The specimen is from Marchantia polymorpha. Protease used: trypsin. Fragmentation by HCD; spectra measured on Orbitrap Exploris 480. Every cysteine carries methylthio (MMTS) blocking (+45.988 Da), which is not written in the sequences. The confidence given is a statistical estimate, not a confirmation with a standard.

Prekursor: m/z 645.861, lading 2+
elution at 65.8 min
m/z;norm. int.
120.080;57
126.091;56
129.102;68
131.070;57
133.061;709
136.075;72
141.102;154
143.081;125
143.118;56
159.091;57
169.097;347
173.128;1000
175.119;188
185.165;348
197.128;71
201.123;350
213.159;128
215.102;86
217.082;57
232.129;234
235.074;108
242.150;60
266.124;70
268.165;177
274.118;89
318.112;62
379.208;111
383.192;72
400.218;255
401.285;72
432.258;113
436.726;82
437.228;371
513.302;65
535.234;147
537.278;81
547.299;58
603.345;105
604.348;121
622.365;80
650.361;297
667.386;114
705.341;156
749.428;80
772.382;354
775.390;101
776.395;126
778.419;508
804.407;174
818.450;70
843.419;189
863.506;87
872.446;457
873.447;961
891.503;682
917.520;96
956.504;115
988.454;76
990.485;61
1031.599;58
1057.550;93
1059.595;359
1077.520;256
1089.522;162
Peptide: AAVSALHQLPAVN, probability 99%
Modifications: none; Formula: C57H95N17O17; Theoretical neutral mass: 1289.7092 Da; Share of listed intensity explained: 33%; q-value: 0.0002; Observed mass: 1289.707 Da; Termini: one end was not made by the enzyme; Residues the ladder does not order: S4-A5, P10-A11
Ion assignments:
- 133.061: y1
- 232.129: y2
- 143.081: b2
- 242.150: b3
- 400.218: b5
- 513.302: b6
- 650.361: b7
- 778.419: b8
- 891.503: b9
- 1059.595: b11
- 215.102: y2-NH3
- 383.192: y4-NH3
- 622.365: a7
- 863.506: a9
- 1031.599: a11
- 268.165: int PAV
- 379.208: int LHQ